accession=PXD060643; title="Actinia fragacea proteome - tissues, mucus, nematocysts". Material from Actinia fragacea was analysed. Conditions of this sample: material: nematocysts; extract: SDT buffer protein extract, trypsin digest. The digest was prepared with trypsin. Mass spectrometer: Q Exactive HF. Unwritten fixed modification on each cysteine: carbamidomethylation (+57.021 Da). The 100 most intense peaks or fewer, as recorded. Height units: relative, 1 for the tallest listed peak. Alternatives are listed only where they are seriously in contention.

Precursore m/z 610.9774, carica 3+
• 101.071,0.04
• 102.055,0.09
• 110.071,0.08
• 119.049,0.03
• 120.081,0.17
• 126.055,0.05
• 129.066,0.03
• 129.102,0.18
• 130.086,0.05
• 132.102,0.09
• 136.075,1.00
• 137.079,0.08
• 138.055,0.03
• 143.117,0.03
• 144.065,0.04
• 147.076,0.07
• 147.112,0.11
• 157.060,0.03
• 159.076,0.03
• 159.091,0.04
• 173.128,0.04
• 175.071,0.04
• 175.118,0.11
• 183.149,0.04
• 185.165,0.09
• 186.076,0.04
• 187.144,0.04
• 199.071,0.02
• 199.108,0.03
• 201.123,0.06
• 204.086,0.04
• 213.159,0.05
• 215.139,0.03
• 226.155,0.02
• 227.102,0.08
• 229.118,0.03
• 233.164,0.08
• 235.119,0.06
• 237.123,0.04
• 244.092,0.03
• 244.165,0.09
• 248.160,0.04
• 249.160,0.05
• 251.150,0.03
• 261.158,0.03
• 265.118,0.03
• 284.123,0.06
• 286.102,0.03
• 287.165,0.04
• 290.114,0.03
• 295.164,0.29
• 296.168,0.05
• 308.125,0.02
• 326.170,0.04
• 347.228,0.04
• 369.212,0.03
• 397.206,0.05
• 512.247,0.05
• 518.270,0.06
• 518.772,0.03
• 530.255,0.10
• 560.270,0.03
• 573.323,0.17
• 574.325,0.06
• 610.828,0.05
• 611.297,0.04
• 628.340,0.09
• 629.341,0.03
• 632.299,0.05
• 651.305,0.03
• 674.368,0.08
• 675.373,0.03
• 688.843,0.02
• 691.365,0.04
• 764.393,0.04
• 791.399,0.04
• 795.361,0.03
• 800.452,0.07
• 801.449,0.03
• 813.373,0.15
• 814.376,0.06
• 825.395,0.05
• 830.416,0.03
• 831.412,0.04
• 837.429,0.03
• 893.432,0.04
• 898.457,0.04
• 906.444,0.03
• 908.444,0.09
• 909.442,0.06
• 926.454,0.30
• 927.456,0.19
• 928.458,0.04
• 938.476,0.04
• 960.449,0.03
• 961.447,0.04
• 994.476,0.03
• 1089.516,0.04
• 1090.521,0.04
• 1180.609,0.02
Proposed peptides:
#1 SSEPHLLETYTPEVTK	0.99
Elemental formula: C81H127N19O29; Calculated monoisotopic mass: 1829.9047 Da; Mass error: +3.1 ppm; Backbone bonds with an ion: 10 of 15; Protein: Exportin-7-like (LOC116304567, A0A6P8ITB2); Observed mass: 1829.910 Da; Residues whose order the peaks leave open: E3-L6, P12-E13
What each peak is:
ion	m/z
imm. E	102.055
imm. H	110.071
y1-H2O	129.102
y1-NH3	130.086
imm. Y	136.075
imm. Y isotope	137.079
a2	147.076
y1	147.112
b2-H2O	157.060
b2	175.071
y2	248.160
b3-H2O	286.102
y5^2	287.165
internal-PEV	326.170
y3	347.228
y5	573.323
y5 isotope	574.325
b6	651.305
y6	674.368
y6 isotope	675.373
b7	764.393
y7	837.429
b8	893.432
y8	938.476
b9	994.476
y10	1180.609